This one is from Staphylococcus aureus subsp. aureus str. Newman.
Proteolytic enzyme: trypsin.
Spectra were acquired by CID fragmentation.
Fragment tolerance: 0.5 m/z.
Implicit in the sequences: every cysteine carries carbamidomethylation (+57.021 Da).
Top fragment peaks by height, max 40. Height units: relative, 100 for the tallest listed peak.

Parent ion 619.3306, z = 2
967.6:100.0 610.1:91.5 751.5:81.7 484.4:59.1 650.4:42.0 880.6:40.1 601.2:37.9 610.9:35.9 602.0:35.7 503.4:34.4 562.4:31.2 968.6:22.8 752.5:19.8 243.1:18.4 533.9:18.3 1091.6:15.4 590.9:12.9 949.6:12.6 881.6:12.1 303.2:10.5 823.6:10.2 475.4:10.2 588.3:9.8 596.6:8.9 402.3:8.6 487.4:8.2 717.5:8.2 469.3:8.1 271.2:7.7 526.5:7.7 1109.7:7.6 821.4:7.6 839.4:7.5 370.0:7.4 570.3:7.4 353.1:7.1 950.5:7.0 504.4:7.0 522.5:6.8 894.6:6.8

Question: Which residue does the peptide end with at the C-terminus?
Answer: K, that is, lysine.

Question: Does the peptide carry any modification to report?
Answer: No, nothing to report.

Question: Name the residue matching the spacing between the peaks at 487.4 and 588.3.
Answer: Between the peaks lies a gap of 100.9, matching threonine (T), for which the residue mass is 101.0.

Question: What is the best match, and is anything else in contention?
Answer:
1. GGGVSETFTVRK (99%)

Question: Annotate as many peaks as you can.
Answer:
243.1  a4
271.2  b4
303.2  y2
402.3  y3
469.3  b6-H2O
475.4  y8-H2O 2+
484.4  y8 2+
487.4  b6
503.4  y4
504.4  y4 M+1
533.9  y9 2+
562.4  y10 2+
570.3  b7-H2O
588.3  b7
590.9  y11 2+
610.1  parent-H2O 2+
650.4  y5
717.5  b8-H2O
751.5  y6
752.5  y6 M+1
880.6  y7
881.6  y7 M+1
949.6  y8-H2O
967.6  y8
968.6  y8 M+1
1091.6  b11

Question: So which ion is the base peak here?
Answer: That peak, m/z 967.6, is y8: the last 8 residues (SETFTVRK), charge 1+.

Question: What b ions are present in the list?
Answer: b4, b6, b7 and b11.

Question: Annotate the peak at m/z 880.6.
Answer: The annotation at m/z 880.6 is y7, which stands for the last 7 residues (ETFTVRK), charge 1+.

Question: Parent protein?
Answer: Large ribosomal subunit protein bL19 (rplS, A6QGE1), residues 54 to 65.